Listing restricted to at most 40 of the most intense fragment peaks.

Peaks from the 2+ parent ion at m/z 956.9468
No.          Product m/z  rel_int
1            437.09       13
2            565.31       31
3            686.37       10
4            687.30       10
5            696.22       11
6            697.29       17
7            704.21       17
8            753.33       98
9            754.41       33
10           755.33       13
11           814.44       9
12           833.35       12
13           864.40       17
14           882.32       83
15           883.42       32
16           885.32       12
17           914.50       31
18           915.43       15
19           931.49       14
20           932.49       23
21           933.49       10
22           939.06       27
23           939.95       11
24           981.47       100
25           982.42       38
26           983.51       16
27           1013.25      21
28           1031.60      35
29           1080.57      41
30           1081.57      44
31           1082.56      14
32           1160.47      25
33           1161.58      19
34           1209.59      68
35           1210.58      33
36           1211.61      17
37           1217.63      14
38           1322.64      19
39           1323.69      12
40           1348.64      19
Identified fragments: no ion series assigned
Sequence: none found

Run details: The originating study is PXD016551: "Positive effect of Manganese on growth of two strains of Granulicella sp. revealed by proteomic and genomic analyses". The sample is from Granulicella sp. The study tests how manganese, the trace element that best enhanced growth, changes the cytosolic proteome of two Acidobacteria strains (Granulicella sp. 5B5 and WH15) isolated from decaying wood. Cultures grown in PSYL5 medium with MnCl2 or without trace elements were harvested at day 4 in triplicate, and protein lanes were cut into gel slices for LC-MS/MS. Digestion was done with trypsin. Instrument: LTQ Orbitrap Velos; fragmentation: CID. The fragment scans are low resolution (about ±0.5 m/z).